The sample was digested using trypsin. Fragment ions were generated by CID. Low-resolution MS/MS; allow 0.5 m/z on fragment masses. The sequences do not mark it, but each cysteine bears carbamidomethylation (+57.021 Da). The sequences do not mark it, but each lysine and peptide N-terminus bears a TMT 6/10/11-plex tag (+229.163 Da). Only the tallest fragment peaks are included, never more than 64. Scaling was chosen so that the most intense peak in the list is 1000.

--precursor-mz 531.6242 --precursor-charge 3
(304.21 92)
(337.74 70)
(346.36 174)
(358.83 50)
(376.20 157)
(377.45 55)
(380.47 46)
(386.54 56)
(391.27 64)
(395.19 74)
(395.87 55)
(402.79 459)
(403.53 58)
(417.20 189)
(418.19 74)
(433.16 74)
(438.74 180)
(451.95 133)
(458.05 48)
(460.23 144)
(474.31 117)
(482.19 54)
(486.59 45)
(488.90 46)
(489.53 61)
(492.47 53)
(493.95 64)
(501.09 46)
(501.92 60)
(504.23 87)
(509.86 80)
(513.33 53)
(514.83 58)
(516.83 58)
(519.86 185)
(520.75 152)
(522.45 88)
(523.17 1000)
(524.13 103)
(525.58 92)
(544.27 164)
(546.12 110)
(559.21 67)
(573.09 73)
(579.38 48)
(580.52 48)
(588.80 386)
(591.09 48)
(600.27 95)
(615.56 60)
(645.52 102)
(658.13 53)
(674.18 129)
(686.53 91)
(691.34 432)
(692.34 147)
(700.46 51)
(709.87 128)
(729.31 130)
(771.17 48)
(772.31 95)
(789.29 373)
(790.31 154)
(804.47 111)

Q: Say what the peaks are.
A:
- y2, 304.21
- y3, 417.20
- y4, 546.12
- y5++, 337.74
- y6, 789.29
- y6++, 395.19
- y7++, 451.95
- b3, 544.27
- b4, 691.34
- b5, 804.47
- b5++, 402.79
- b6++, 460.23
- b8++, 588.80
- b9++, 645.52
- b10++, 709.87
- y6-NH3, 772.31
- y3 isotope, 418.19
- b4 isotope, 692.34
- y6 isotope, 790.31

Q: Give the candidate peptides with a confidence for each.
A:
- SLNFLDQELER 99%

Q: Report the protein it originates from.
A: Adenylate cyclase type 9 (ADCY9, O60503), residues 751 to 761.